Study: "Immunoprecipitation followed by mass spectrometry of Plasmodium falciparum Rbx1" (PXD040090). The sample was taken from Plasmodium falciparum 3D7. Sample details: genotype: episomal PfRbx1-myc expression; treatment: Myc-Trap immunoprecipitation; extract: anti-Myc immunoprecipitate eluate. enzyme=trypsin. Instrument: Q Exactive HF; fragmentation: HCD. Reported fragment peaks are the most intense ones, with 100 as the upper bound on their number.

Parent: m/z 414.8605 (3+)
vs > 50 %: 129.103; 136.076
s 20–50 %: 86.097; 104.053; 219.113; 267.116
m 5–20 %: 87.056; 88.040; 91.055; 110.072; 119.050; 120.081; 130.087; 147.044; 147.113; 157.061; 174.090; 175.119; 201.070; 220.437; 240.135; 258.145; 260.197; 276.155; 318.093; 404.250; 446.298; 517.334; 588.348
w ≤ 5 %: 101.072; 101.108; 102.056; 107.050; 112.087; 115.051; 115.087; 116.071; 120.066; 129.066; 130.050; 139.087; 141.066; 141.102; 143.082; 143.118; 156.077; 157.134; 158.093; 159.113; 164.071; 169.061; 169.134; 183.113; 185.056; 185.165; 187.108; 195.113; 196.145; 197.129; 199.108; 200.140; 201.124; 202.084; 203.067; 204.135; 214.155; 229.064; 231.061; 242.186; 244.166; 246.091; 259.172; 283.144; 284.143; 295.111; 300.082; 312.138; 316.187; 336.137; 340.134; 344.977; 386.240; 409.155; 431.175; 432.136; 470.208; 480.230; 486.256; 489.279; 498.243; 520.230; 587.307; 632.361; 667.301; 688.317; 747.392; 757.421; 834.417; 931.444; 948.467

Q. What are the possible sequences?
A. YMNSDDIKEK (prob. 99%)

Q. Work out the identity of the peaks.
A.
- y1, 147.11
- y2, 276.16
- y3, 404.25
- y4, 517.33
- y4^2+, 259.17
- y5, 632.36
- y6, 747.39
- y7, 834.42
- y8, 948.47
- b2, 295.11
- b3, 409.16
- y1-H2O, 129.10
- y1-NH3, 130.09
- y2-H2O, 258.15
- y3-H2O, 386.24
- y8-NH3, 931.44
- a2, 267.12
- int. SD-H2O, 185.06
- int. NS, 202.08
- int. SD, 203.07
- int. DD, 231.06
- int. IK, 242.19
- int. MN, 246.09
- int. SDD-H2O, 300.08
- int. SDD, 318.09
- int. SDDI, 431.18
- int. NSDD, 432.14
- int. DIKE, 486.26
- imm L/I, 86.10
- imm N, 87.06
- imm D, 88.04
- imm K, 101.11
- imm E, 102.06
- imm M, 104.05
- imm Y, 136.08